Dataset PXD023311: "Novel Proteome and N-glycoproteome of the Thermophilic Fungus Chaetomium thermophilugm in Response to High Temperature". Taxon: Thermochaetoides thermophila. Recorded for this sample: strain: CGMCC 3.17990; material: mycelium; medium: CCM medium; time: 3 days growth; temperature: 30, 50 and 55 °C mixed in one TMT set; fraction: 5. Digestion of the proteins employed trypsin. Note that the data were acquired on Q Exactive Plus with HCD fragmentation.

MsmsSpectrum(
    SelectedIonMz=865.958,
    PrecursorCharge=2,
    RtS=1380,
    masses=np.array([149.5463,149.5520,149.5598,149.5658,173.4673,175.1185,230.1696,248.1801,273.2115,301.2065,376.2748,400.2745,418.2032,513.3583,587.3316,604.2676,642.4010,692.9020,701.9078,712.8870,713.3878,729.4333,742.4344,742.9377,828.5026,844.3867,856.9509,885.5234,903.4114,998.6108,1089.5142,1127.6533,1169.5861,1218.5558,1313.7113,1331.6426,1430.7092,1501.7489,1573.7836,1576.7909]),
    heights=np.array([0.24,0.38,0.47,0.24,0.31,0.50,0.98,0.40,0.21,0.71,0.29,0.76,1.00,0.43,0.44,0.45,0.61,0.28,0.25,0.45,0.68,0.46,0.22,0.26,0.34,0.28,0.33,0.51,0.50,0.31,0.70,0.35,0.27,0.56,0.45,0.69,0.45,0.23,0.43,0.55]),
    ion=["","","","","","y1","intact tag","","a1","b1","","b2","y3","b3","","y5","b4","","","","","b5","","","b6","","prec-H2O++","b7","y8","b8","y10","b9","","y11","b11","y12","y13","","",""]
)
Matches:
  [TMT6plex]-AVLESVGIEADNER, almost certain
Mods: a TMT 6/10/11-plex tag on the N-terminus
Formula: C70[13C]4H124N19[15N]O27
Matched intensity: 63%
Bonds covered: 11 of 13
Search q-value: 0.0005
From protein: 60S acidic ribosomal protein P2-like protein (CTHT_0009060, G0S079)
Protein positions: 25-38